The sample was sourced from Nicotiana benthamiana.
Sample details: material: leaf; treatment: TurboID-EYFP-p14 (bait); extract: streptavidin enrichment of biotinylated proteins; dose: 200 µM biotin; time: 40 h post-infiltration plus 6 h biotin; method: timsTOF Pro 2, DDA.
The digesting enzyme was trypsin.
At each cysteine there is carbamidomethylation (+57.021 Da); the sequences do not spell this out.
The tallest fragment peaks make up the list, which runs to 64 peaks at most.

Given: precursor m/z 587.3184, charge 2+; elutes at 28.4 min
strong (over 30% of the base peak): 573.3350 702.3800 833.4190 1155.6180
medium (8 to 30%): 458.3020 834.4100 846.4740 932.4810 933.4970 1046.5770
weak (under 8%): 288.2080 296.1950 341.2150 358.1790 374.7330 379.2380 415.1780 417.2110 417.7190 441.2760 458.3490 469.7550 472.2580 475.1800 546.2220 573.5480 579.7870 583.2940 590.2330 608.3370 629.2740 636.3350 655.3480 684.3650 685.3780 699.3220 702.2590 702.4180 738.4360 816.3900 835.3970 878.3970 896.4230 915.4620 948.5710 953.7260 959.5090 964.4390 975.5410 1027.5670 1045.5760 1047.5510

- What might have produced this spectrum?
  {"QLVMEDGILR": "very strong"}

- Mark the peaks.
  y2 288.2080
y4 458.3020
y5 573.3350
y6 702.3800
y7 833.4190
y7^2+ 417.2110
y8 932.4810
y9 1045.5760
b3 341.2150
b4 472.2580
y4-17 441.2760
y6-18 684.3650
y7-17 816.3900
y8-17 915.4620
y9-18 1027.5670
b5-18 583.2940